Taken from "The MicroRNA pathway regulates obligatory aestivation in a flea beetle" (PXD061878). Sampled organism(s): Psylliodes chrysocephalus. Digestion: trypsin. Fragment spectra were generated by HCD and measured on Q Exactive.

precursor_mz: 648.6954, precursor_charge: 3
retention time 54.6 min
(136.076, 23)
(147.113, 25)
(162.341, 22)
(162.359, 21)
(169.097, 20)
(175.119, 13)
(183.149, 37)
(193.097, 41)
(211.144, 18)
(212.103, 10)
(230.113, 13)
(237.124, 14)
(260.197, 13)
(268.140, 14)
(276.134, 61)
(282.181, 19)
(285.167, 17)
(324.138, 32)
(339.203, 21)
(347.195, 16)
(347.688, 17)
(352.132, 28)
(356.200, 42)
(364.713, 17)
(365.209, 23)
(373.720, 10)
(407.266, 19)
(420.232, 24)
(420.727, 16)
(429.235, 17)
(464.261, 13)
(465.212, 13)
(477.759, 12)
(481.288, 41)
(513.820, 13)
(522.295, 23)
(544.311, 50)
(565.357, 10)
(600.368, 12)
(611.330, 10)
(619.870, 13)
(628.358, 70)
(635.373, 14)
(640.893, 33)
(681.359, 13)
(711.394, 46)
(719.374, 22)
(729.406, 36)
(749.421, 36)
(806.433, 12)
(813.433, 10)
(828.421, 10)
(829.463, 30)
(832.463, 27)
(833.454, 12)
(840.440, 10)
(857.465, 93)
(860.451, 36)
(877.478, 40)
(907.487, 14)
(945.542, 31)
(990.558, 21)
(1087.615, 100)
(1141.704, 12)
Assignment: QRPVFTQPLQNIDFIK (0.99)
PTMs: none | Molecular formula: C90H142N24O24 | Error: +0.8 ppm | Matched intensity: 63% | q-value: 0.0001 | Source protein: Titin (PSYICH_LOCUS13344, A0A9P0D1M7) | Species: Psylliodes chrysocephalus | Observed mass: 1943.064 Da | Residues whose order the peaks leave open: Q1-R2, P3-V4
Assignments:
- 147.113: y1+
- 260.197: y2+
- 407.266: y3+
- 522.295: y4+
- 635.373: y5+
- 749.421: y6+
- 877.478: y7+
- 990.558: y8+
- 1087.615: y9+
- 544.311: y9++
- 285.167: b2+
- 481.288: b4+
- 628.358: b5+
- 729.406: b6+
- 365.209: b6++
- 857.465: b7+
- 429.235: b7++
- 477.759: b8++
- 860.451: y7-NH3+
- 268.140: b2-NH3+
- 464.261: b4-NH3+
- 611.330: b5-NH3+
- 711.394: b6-H2O+
- 356.200: b6-H2O++
- 840.440: b7-NH3+
- 420.232: b7-H2O++
- 420.727: b7-NH3++
- 829.463: a7+
- 183.149: internal PL-CO
- 211.144: internal PL
- 212.103: internal TQ-H2O
- 230.113: internal TQ
- 339.203: internal QPL
- 681.359: internal PLQNID